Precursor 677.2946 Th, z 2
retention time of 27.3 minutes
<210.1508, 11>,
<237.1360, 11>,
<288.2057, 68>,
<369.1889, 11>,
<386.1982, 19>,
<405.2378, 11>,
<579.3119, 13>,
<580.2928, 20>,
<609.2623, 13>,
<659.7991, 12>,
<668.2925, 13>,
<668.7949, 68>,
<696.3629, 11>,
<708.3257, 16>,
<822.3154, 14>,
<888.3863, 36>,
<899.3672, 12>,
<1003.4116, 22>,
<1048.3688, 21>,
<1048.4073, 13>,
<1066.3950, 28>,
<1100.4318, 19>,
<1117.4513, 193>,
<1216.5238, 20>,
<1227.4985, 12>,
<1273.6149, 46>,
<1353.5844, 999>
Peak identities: y2 +LR 288.2057 | y6 888.3863 | y7 +D 1003.4116 | y8 +N 1117.4513 | y9 +V 1216.5238 | b2 +HV 237.1360 | b6 822.3154 | b8 +ED 1066.3950 | y3-17 386.1982 | y8-17 1100.4318 | b8-18 1048.3688 | precursor-18^2+ 668.2925 | precursor-17^2+ 668.7949 | precursor 1353.5844
Leading candidate: HVNDLY(ph)EDLR
Conf.: almost certain, 99%
PTMs: phosphorylation on Y6
Formula: C55H85N16O22P
Backbone bonds with an ion: 6 of 9
Protein: Dystonin (DST, Q03001)
Observed mass: 1352.575 Da

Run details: Sample species: Homo sapiens. Protease: trypsin.